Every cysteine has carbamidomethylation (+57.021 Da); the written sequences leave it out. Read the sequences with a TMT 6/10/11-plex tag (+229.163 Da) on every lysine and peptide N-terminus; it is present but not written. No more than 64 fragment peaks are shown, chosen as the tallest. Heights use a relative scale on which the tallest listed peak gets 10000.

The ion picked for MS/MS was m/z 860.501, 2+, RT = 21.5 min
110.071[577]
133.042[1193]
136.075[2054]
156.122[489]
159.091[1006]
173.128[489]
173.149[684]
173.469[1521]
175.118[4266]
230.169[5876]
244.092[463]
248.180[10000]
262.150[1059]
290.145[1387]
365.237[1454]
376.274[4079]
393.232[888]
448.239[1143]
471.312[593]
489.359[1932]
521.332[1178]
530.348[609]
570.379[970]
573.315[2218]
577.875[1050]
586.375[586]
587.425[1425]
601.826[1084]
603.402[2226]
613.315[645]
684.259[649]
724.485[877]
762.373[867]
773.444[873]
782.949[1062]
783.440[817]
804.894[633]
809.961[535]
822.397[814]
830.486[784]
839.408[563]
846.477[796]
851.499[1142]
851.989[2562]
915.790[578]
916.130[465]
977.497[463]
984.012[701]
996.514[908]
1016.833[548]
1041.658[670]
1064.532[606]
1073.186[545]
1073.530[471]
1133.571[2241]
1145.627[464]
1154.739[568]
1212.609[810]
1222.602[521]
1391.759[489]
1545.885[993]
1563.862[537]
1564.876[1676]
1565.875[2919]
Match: KHGFLIFEDR
Est. probability: 0.99
Modified residues: only the fixed ones
Explained intensity: 32%
Bonds covered: 6 of 9
Source protein: Orotidine 5'-phosphate decarboxylase (CTHT_0006880, G0RYJ1)
Residues: 93-102
Taxon: Chaetomium thermophilum
Annotated peaks: y1 (175.118), y2 (290.145), y8 (996.514), y9 (1133.571), b1 (587.425), b2 (724.485), b5 (1041.658), b5++ (521.332), b6 (1154.739), b6++ (577.875), b9 (1545.885), b9++ (773.444), precursor-H2O++ (851.499), precursor-NH3++ (851.989), Imm-H (110.071), whole tag (230.169)

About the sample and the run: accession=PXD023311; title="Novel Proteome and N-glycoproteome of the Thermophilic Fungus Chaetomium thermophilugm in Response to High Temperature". The biological source of the sample is Thermochaetoides thermophila. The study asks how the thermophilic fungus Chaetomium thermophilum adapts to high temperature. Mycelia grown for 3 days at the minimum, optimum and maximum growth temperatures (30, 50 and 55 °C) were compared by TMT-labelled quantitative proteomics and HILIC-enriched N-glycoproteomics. Sample details: strain: CGMCC 3.17990; material: mycelium; medium: CCM medium; time: 3 days growth; temperature: 30, 50 and 55 °C mixed in one TMT set; fraction: 17. The protein sample was treated with trypsin for digestion. MS instrument: Q Exactive Plus | fragmentation: HCD.